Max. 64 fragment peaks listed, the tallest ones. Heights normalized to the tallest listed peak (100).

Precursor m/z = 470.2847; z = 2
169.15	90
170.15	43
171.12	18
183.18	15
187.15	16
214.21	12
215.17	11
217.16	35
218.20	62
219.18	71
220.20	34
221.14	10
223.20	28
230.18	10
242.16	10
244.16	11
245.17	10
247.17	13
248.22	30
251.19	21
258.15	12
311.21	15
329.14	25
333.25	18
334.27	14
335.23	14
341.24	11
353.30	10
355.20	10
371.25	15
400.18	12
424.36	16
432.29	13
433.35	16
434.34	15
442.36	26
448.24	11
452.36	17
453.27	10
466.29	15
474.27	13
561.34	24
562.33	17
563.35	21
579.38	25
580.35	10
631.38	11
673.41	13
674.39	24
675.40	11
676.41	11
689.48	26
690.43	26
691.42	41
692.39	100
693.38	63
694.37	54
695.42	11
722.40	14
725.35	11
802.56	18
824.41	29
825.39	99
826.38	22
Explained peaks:
223.20: a2
230.18: y2-H2O
248.22: y2
251.19: b2
448.24: b4-H2O
466.29: b4
474.27: y4
561.34: b5-H2O
579.38: b5
580.35: b5+i
689.48: y6
692.39: b6
802.56: y7
Match: HINTIITK [fairly high, 95%]
Formula: C42H74N12O12
Monoisotopic mass: 938.5549 Da
Mass error: -0.1 ppm
Intensity explained: 22%
Precursor neutral mass: 938.555 Da
Order taken from the database: N3-T4, T7-K8

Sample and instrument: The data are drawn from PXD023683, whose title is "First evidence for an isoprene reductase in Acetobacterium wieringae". The sample: organism: enrichment culture (Acetobacterium wieringae and Comamonas sp.); material: cells; medium: H2/bicarbonate minimal medium; treatment: no isoprene; time: 10 days. Proteolysis: trypsin. Note that the data were acquired on Orbitrap Fusion Lumos with HCD fragmentation. Low-resolution MS/MS; allow 0.5 m/z on fragment masses.